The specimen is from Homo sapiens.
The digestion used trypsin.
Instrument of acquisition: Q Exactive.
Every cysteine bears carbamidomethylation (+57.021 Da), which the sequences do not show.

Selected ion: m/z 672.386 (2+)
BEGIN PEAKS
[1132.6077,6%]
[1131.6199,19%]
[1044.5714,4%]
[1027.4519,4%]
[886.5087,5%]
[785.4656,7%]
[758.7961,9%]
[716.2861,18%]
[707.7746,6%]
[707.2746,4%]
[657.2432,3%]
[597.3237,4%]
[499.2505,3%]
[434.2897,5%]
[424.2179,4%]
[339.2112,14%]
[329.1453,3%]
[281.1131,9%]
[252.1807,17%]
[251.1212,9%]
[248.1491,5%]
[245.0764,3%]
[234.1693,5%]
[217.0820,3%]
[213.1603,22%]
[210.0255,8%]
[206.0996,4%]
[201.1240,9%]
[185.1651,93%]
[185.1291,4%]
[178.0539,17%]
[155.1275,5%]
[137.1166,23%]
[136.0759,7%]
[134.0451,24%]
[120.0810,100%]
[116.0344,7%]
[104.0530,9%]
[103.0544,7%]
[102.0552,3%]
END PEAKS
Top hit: VISGTTLGYLSPK(+8), high
Monoisotopic mass: 1342.7588 Da | Matched intensity: 44% | Bonds covered: 7 of 12 | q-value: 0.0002 | Observed mass: 1342.757 Da
Labelled peaks: Imm-Y = 136.0759, y1-H2O = 137.1166, y1 = 155.1275, a2 = 185.1651, b2 = 213.1603, y2-H2O = 234.1693, y2 = 252.1807, y3 = 339.2112, y4-H2O = 434.2897, y7 = 785.4656, y8 = 886.5087, y10 = 1044.5714, y11 = 1131.6199